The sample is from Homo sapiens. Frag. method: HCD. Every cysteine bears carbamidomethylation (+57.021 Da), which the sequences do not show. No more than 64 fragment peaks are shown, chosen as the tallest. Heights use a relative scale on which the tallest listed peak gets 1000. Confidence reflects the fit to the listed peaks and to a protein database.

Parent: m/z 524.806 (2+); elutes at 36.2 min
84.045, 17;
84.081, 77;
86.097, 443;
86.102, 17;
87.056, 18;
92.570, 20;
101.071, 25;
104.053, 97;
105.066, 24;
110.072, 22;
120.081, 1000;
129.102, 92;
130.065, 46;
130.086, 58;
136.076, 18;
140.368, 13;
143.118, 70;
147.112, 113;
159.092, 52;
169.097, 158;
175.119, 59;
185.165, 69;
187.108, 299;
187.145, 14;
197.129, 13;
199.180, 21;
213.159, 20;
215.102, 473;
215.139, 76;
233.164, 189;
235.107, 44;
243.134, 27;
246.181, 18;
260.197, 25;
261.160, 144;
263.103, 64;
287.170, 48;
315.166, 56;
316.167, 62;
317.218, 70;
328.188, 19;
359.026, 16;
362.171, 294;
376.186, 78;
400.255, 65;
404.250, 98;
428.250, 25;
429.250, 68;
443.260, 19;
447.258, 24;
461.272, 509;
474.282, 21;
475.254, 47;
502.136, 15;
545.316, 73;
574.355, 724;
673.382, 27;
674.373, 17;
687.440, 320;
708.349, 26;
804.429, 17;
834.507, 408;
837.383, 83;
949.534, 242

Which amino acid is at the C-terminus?
K = lysine.

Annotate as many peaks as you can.
147.112 -> y1 | 260.197 -> y2 | 317.218 -> y3 | 404.250 -> y4 | 461.272 -> y5 | 574.355 -> y6 | 687.440 -> y7 | 834.507 -> y8 | 949.534 -> y9 | 215.102 -> b2 | 362.171 -> b3 | 475.254 -> b4 | 129.102 -> y1-H2O | 130.086 -> y1-NH3 | 443.260 -> y5-H2O | 187.108 -> a2 | 447.258 -> a4 | 233.164 -> internal-FL-CO | 235.107 -> internal-DF-CO | 261.160 -> internal-FL | 263.103 -> internal-DF | 315.166 -> internal-IGSG | 376.186 -> internal-DFL | 84.081 -> imm K-NH3 | 86.097 -> imm L/I | 120.081 -> imm F

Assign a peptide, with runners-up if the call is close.
- VDFLIGSGLK, 99%

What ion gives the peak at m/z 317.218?
m/z 317.218 = y3; the last 3 residues (GLK), charge 1+.

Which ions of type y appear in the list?
y1, y2, y3, y4, y5, y6, y7, y8 and y9.

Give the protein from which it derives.
Inositol-3-phosphate synthase 1 (ISYNA1, Q9NPH2), residues 316 to 325.